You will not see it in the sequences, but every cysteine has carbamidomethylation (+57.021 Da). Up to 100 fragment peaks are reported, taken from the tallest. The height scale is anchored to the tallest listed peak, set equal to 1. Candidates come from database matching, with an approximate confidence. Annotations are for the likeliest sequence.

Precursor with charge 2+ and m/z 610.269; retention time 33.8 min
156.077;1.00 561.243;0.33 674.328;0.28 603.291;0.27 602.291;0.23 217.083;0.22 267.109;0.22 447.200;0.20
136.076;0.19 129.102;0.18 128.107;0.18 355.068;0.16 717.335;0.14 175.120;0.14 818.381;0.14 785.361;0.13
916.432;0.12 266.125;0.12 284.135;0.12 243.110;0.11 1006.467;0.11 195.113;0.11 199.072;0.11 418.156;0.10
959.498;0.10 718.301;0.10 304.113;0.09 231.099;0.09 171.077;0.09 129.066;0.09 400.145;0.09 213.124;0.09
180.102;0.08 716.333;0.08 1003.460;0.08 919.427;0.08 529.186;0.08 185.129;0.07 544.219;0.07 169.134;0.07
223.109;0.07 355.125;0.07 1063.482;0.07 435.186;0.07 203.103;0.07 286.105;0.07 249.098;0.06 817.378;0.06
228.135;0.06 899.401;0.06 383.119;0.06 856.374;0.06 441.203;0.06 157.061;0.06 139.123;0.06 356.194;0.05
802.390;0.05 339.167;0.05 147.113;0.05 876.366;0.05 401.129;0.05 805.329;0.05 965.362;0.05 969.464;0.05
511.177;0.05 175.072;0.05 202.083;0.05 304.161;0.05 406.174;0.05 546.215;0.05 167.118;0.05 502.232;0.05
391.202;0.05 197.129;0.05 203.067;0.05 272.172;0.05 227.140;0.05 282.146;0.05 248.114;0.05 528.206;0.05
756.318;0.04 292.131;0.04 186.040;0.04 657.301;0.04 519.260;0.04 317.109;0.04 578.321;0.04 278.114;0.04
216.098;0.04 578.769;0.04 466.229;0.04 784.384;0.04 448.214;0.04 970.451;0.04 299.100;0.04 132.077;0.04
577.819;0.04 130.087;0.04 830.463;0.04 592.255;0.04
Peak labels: 156.077 is y_1, 284.135 is y_2, 447.200 is y_3, 561.243 is y_4, 674.328 is y_5, 802.390 is y_6, 916.432 is y_7, 1003.460 is y_8, 502.232 is y_8(2+), 217.083 is b_2, 304.113 is b_3, 418.156 is b_4, 546.215 is b_5, 266.125 is y_2-H2O, 267.109 is y_2-NH3, 544.219 is y_4-NH3, 657.301 is y_5-NH3, 785.361 is y_6-NH3, 899.401 is y_7-NH3, 199.072 is b_2-H2O, 286.105 is b_3-H2O, 400.145 is b_4-H2O, 401.129 is b_4-NH3, 528.206 is b_5-H2O, 529.186 is b_5-NH3, 756.318 is b_7-NH3, 175.072 is internal-N(deam)S-CO, 202.083 is internal-SN, 203.067 is internal-N(deam)S, 228.135 is internal-LN, 243.110 is internal-NQ, 278.114 is internal-NY, 292.131 is internal-YQ, 299.100 is internal-N(deam)SN-H2O, 317.109 is internal-N(deam)SN, 356.194 is internal-NQL, 406.174 is internal-NYQ, 519.260 is internal-QLNY, 136.076 is Imm-Y
Putative IDs:
  TN(deam)SNQLNYQH - 0.95
Chemical formula: C50H74N16O20 | Matched intensity: 50% | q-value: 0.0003 | Source protein: Uncharacterized protein (A0A8R2AQY1) | Protein positions: 734-743 | Taxon: Bombyx mori

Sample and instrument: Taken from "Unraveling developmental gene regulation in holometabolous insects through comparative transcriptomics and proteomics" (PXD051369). The sample was sourced from Bombyx mori. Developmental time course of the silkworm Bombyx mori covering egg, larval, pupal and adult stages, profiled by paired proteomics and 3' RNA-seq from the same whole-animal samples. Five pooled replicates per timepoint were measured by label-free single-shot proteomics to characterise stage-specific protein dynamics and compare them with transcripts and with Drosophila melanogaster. The sample: material: whole animal; time: pupa, day 3 post-pupation; stage: pupa. Proteins were digested with trypsin. The mass spectrometer used was Orbitrap Exploris 480, with HCD as the fragmentation method.